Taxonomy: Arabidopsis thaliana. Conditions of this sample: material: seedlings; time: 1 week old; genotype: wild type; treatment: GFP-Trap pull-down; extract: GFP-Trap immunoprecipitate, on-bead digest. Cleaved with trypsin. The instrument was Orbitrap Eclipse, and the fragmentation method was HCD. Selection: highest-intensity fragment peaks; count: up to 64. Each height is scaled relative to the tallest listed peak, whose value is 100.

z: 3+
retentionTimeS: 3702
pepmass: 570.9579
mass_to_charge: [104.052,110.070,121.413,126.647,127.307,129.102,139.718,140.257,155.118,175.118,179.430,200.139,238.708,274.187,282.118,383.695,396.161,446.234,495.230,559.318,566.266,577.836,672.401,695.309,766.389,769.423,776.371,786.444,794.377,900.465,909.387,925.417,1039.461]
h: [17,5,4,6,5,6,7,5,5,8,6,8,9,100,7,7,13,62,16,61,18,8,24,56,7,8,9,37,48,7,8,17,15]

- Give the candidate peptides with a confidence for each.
  SGHNVAEVMNLIGDVR - 99%

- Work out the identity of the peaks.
  M immonium at 104.052, H immonium at 110.070, y1+ at 175.118, y2+ at 274.187, b3+ at 282.118, b4+ at 396.161, y4+ at 446.234, b5+ at 495.230, y5+ at 559.318, b6+ at 566.266, y6+ at 672.401, b7+ at 695.309, y7-NH3+ at 769.423, b8-H2O+ at 776.371, y7+ at 786.444, b8+ at 794.377, y8-NH3+ at 900.465, b9+ at 925.417, b10+ at 1039.461

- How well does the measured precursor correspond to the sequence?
  Error in ppm: 0.0 (calculated m/z 570.9579).

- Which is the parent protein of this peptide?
  Ribose-phosphate pyrophosphokinase 1, chloroplastic (PRS1, Q42581), residues 287 to 302; number of other genes with the same peptide: 1.

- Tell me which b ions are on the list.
  b3, b4, b5, b6, b7, b8, b9 and b10.